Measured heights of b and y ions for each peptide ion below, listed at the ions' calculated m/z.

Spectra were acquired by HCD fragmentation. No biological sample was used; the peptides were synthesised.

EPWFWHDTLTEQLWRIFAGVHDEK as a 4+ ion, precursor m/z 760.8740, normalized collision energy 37
(147.113,416) <y1>;(227.103,130) <b2>;(264.624,125) <y4^2>;(276.155,722) <y2>;(391.182,812) <y3>
(528.241,999) <y4>;(586.315,121) <y10^2>;(627.310,186) <y5>;(679.354,476) <y11^2>;(684.331,365) <y6>
(735.896,492) <y12^2>;(755.368,356) <y7>;(765.722,439) <y19^3>;(799.926,502) <y13^2>;(864.447,436) <y14^2>
(902.437,303) <y8>;(914.971,533) <y15^2>;(971.513,169) <y16^2>;(1015.521,184) <y9>;(1022.037,223) <y17^2>
(1079.550,366) <y18^2>

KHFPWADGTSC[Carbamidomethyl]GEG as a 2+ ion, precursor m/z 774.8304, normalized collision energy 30
(205.082,44) <y2>;(262.103,86) <y3>;(266.161,397) <b2>;(413.230,999) <b3>;(422.134,289) <y4>
(441.716,20) <b7^2>;(509.166,116) <y5>;(510.282,25) <b4>;(520.751,69) <b9^2>;(564.267,60) <b10^2>
(644.282,109) <b11^2>;(667.235,66) <y7>;(672.793,185) <b12^2>;(696.362,142) <b5>;(737.314,224) <b13^2>
(767.399,204) <b6>;(782.262,52) <y8>;(853.299,72) <y9>;(882.426,221) <b7>;(939.447,70) <b8>
(1039.379,22) <y10>;(1040.495,148) <b9>;(1127.527,159) <b10>;(1136.431,237) <y11>;(1283.500,59) <y12>
(1287.557,61) <b11>;(1344.579,56) <b12>

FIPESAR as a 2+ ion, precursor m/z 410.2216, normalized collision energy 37
(175.119,353) <y1>;(246.156,45) <y2>;(261.160,18) <b2>;(280.145,214) <y5^2>;(333.188,482) <y3>
(462.231,526) <y4>;(559.283,999) <y5>

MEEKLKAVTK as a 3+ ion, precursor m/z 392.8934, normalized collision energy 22
(147.113,51) <y1>;(209.637,11) <y4^2>;(248.160,41) <y2>;(261.090,126) <b2>;(273.684,21) <y5^2>
(330.226,15) <y6^2>;(347.229,27) <y3>;(380.207,34) <b6^2>;(390.133,17) <b3>;(394.274,73) <y7^2>
(415.726,16) <b7^2>;(418.266,93) <y4>;(458.795,460) <y8^2>;(465.260,14) <b8^2>;(515.784,38) <b9^2>
(518.228,7) <b4>;(523.316,999) <y9^2>;(546.361,32) <y5>;(631.312,11) <b5>;(659.445,37) <y6>
(759.407,3) <b6>;(787.540,12) <y7>;(830.444,3) <b7>

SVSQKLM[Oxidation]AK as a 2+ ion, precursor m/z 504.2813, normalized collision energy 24
(147.113,73) <y1>;(187.108,310) <b2>;(218.150,61) <y2>;(274.140,53) <b3>;(365.185,58) <y3>
(367.715,18) <y6^2>;(402.198,21) <b4>;(411.231,999) <y7^2>;(460.765,72) <y8^2>;(478.269,161) <y4>
(530.293,25) <b5>;(606.364,127) <y5>;(643.377,36) <b6>;(734.423,100) <y6>;(790.413,81) <b7>
(821.455,690) <y7>;(861.450,65) <b8>

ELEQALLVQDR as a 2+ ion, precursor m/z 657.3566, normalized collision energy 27
(175.119,110) <y1>;(243.134,257) <b2>;(290.146,128) <y2>;(315.682,6) <y5^2>;(372.177,123) <b3>
(407.743,10) <y7^2>;(418.204,581) <y3>;(471.772,46) <y8^2>;(500.235,79) <b4>;(517.273,880) <y4>
(536.293,27) <y9^2>;(571.272,183) <b5>;(592.835,9) <y10^2>;(630.357,999) <y5>;(684.356,104) <b6>
(743.441,783) <y6>;(797.440,56) <b7>;(814.478,640) <y7>;(896.509,23) <b8>;(942.537,336) <y8>
(1024.567,3) <b9>;(1071.579,222) <y9>;(1184.663,2) <y10>

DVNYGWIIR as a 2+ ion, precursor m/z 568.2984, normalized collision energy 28
(175.119,107) <y1>;(215.103,403) <b2>;(288.203,113) <y2>;(329.146,350) <b3>;(401.287,185) <y3>
(404.229,23) <y6^2>;(461.251,41) <y7^2>;(492.209,61) <b4>;(549.230,19) <b5>;(587.366,190) <y4>
(644.388,999) <y5>;(735.310,20) <b6>;(807.451,485) <y6>;(848.394,8) <b7>;(921.494,991) <y7>

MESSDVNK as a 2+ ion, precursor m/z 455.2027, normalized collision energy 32
(147.113,113) <y1>;(261.090,362) <b2>;(261.156,472) <y2>;(360.224,187) <y3>;(475.251,95) <y4>
(562.283,123) <y5>;(649.315,999) <y6>;(778.358,487) <y7>